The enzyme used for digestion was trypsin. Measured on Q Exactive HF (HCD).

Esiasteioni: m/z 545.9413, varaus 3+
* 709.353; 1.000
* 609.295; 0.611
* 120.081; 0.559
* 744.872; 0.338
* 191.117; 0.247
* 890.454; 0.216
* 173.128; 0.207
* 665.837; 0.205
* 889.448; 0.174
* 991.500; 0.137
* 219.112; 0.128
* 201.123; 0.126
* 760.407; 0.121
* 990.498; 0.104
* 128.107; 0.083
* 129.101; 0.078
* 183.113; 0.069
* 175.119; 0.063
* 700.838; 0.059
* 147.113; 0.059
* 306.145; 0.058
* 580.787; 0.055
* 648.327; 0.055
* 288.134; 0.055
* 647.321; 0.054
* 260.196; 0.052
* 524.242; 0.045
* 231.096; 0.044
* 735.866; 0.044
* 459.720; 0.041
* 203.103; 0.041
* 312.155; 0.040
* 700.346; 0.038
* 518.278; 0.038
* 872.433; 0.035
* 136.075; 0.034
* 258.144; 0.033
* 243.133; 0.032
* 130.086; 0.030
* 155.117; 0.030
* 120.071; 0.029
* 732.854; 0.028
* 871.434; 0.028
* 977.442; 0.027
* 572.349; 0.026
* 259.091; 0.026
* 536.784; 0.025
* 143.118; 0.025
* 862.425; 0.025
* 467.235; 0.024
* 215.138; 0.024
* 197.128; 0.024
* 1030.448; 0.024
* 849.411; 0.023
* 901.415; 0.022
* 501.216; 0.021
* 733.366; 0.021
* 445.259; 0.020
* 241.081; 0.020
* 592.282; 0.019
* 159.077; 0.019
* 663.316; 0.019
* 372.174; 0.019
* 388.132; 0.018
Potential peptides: unknown
Observed mass: 1634.802 Da